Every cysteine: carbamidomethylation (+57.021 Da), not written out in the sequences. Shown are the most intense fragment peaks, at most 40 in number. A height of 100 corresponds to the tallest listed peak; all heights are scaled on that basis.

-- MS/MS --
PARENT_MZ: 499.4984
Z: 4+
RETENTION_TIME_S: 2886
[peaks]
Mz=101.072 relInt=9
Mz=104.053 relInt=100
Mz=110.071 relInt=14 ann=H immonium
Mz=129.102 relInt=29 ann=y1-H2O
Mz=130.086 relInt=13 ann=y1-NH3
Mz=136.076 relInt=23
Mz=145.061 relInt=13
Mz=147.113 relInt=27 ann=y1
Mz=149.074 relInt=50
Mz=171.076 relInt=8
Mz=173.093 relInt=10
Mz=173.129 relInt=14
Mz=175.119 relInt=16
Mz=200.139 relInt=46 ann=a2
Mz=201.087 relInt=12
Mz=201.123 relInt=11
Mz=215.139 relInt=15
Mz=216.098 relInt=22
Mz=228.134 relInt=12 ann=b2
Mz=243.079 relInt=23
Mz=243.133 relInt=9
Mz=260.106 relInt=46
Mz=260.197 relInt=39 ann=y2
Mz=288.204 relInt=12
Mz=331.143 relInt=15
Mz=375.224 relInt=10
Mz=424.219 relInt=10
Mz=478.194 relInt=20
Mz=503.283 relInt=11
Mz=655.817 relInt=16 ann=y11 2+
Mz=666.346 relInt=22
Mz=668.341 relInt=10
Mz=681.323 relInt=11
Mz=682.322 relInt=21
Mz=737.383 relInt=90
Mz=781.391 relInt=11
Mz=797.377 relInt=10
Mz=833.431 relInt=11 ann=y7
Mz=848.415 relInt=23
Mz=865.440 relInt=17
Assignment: NILENTPENHPDHSHLK
Confidence in the match: strong
Also possible: none
Modifications: none
Calculated monoisotopic mass: 1993.9606 Da
Bonds covered: 5 of 16
Protein match: Intersectin-1 (ITSN1, Q15811)
Protein's organism: Homo sapiens
Residues the ladder does not order: N1-I2, L3-T6, P7-H10, P11-H15

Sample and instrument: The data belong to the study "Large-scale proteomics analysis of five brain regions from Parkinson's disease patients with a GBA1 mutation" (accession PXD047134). The biological source of the sample is Homo sapiens. Proteolysis was carried out with trypsin. Instrument = Q Exactive HF; fragmentation = HCD.